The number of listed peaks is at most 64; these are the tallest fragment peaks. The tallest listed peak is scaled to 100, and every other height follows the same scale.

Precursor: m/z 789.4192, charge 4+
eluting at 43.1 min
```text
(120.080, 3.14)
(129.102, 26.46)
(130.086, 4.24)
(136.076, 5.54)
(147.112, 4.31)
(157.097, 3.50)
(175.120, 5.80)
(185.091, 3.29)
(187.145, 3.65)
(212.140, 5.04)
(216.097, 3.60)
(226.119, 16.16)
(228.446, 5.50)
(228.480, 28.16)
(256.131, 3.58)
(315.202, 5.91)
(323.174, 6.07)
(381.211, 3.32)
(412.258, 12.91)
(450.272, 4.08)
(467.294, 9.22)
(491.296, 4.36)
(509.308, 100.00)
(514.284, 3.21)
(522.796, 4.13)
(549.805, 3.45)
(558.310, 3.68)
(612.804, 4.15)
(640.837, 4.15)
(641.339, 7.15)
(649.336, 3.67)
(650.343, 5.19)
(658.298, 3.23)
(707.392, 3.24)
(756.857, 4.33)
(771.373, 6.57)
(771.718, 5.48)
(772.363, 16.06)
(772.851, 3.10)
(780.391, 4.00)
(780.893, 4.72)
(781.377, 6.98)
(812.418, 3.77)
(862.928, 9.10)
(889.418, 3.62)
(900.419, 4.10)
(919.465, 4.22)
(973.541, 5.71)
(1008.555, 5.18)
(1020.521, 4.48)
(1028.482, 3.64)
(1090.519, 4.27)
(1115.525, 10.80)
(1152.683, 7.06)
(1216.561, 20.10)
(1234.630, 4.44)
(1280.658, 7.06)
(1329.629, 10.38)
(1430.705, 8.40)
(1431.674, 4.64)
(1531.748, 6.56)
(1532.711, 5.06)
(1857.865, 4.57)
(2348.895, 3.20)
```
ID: KLPQPPQPSAATTLTSQQPSTSRQDPPPAK - 0.90
PTMs: none | Monoisotopic mass: 3153.6418 Da | Error: +1.9 ppm | Share of listed intensity explained: 45% | Cleavages seen: 12 of 29 | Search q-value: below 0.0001 | Measured neutral mass: 3153.648 Da
Assignments:
y5 509.308
y1-H2O 129.102
y4 412.258
b4 467.294
y16++ 862.928
y12 1280.658
y3 315.202
b9 973.541
y19++ 1020.521
y1 147.112
y1-NH3 130.086
y17++ 919.465
y12++ 640.837
b10++ 522.796
b4-NH3 450.272
y15++ 812.418
b11++ 558.310
int. PSA 256.131
b11-NH3++ 549.805
b14-NH3++ 707.392
b10-NH3++ 514.284

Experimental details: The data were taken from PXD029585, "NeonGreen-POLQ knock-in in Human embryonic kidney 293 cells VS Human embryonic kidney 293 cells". The sample was obtained from Homo sapiens. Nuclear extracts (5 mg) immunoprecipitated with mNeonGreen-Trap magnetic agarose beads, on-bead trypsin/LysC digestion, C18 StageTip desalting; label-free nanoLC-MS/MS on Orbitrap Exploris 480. Sample details: strain: HEK-293T; material: nuclear extract; extract: mNeonGreen-Trap immunoprecipitation. Proteolytic enzyme: trypsin. Fragment spectra were generated by HCD and measured on Orbitrap Exploris 480.